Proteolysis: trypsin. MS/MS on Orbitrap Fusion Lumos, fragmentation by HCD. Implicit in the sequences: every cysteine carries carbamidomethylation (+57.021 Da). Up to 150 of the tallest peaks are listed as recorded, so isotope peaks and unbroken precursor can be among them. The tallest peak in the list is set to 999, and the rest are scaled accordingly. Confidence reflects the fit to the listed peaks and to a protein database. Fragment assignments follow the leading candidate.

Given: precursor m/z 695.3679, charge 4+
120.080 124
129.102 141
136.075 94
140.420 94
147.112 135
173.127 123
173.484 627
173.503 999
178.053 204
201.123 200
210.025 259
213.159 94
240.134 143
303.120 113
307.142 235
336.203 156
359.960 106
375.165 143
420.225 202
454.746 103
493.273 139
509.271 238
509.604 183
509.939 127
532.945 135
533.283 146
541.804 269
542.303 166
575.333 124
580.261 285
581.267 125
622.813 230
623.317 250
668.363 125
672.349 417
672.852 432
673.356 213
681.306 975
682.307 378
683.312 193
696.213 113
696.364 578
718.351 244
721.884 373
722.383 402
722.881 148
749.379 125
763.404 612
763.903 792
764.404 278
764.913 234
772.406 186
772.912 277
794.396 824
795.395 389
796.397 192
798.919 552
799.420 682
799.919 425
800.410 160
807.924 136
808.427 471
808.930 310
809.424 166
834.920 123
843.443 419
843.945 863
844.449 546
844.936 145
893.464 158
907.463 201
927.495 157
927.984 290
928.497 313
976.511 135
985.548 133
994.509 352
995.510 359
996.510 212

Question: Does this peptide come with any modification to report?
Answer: No, none.

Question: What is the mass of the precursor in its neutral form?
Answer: 2777.442 Da, found by subtracting 1.00728 from the m/z and multiplying the difference by 4.

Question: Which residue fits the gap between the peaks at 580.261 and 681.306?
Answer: Observed difference: 101.045. Matching residue: threonine (T). Residue mass: 101.048.

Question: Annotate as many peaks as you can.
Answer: 147.112 y1+ +K; 307.142 y2+ +C; 420.225 y3+ +L; 580.261 y4+ +C; 681.306 y5+ +T; 794.396 y6+ +I; 907.463 y7+ +L; 994.509 y8+ +S; 336.203 b3+ +VVH; 622.813 b11++; 672.349 b12++ +V; 721.884 b13++ +V; 772.406 b14++ +T; 807.924 b15++ +A; 843.443 b16++ +A; 129.102 y1-H2O+; 976.511 y8-H2O+; 763.404 b14-H2O++; 763.903 b14-NH3++; 798.919 b15-H2O++; 799.420 b15-NH3++; 834.920 b16-NH3++; 927.495 b18-H2O++; 927.984 b18-NH3++; 173.127 int. VT-CO; 201.123 int. VT; 581.267 y4+ 13C; 623.317 b11++ 13C; 672.852 b12++ 13C; 673.356 b12++ 13C2; 682.307 y5+ 13C; 683.312 y5+ 13C2; 722.383 b13++ 13C; 722.881 b13++ 13C2; 764.404 b14-NH3++ 13C; 764.913 b14-NH3++ 13C2; 772.912 b14++ 13C; 795.395 y6+ 13C; 796.397 y6+ 13C2; 799.919 b15-NH3++ 13C; 995.510 y8+ 13C; 996.510 y8+ 13C2

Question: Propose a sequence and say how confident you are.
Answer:
#1 VVHLLNDQHMGVVTAAVSLITCLCK (prob. 0.99)

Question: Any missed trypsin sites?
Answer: There are none.

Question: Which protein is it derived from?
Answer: AP-2 complex subunit alpha-1 (Ap2a1, P17426), residues 192 to 216.

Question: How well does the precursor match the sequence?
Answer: Error +1.2 ppm vs. calculated m/z 695.3670.

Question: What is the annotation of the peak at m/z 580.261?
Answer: The peak at m/z 580.261 comes from y4+, that is, the last 4 residues (CLCK), charge 1+.